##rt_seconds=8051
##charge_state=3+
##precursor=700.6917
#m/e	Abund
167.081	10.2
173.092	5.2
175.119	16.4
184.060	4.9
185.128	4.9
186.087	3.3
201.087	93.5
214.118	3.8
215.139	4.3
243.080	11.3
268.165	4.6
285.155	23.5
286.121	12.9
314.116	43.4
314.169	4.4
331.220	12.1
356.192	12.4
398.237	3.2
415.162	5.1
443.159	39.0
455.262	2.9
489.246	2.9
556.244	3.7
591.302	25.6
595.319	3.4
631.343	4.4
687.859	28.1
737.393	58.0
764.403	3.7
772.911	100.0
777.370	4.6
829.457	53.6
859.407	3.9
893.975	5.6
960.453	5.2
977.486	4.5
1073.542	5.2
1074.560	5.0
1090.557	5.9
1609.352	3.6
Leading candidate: (pyro)-QMAEIAVNAVLTVADMERR, 99%
Share of listed intensity explained: 94% | Cleavages seen: 13 of 18 | Protein match: T-complex protein 1 subunit epsilon (CCT5, P48643) | Position in protein: 184-202
Fragment assignments: 173.092 internal AE-CO, 175.119 y(1), 185.128 internal IA, 186.087 internal NA, 201.087 internal AE, 214.118 internal VN, 215.139 internal LT, 243.080 b(2), 285.155 internal AVN, 286.121 a(3), 314.116 b(3), 314.169 internal AEI, 331.220 y(2), 356.192 internal AVNA, 398.237 internal IAVN, 415.162 a(4), 443.159 b(4), 489.246 y(8)^2+, 556.244 b(5), 591.302 y(4), 595.319 y(10)^2+, 687.859 y(12)^2+, 737.393 y(13)^2+, 764.403 y(14)-NH3^2+, 772.911 y(14)^2+, 777.370 y(6), 829.457 y(15)^2+, 859.407 y(7)-NH3, 893.975 y(16)^2+, 960.453 y(8)-NH3, 977.486 y(8), 1073.542 y(9)-NH3, 1090.557 y(9)

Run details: Species sampled: Homo sapiens. Digestion of the proteins employed trypsin. Acquired with HCD fragmentation.